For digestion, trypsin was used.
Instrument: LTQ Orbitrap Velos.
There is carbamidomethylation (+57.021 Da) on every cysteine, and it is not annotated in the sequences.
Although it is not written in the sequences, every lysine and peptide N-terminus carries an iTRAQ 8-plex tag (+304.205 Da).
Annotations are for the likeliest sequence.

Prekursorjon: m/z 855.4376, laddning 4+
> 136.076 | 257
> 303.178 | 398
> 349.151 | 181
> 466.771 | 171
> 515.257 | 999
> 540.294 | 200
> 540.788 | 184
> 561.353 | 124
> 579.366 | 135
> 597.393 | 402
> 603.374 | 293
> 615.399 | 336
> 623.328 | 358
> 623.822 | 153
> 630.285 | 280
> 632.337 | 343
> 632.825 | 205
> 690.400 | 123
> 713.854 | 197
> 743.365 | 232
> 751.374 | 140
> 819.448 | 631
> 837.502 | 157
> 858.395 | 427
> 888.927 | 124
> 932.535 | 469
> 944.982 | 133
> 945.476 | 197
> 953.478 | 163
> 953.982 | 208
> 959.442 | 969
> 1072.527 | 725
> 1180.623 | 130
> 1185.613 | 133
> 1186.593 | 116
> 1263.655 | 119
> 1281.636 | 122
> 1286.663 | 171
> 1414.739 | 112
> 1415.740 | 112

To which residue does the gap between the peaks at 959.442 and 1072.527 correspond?
The gap amounts to 113.085; the matching residue is leucine or isoleucine (L/I) at residue mass 113.084.

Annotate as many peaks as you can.
| m/z | ion |
|---|---|
| 136.08 | immonium Y |
| 303.18 | y2+ |
| 349.15 | internal-GYQ |
| 515.26 | y4+ |
| 603.37 | b3+ |
| 630.29 | y5+ |
| 690.40 | b4+ |
| 743.37 | y6+ |
| 819.45 | b5+ |
| 858.40 | y7+ |
| 932.54 | b6+ |
| 959.44 | y8+ |
| 1072.53 | y9+ |
| 1180.62 | b8+ |
| 1185.61 | y10+ |
| 1263.66 | b9-H2O+ |
| 1286.66 | y11+ |

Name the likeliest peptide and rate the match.
NALSEIM(+15.99)TTYGYQIVQTLITDLDPDQR [0.99]

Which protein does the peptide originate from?
Band 7 domain-containing protein (PHATRDRAFT_19805, B7FXB1), residues 127 to 153.

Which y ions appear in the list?
y2, y4, y5, y6, y7, y8, y9, y10 and y11.

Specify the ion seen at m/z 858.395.
m/z: 858.395 | Ion: y7+ | Description: the last 7 residues (DLDPDQR), charge 1+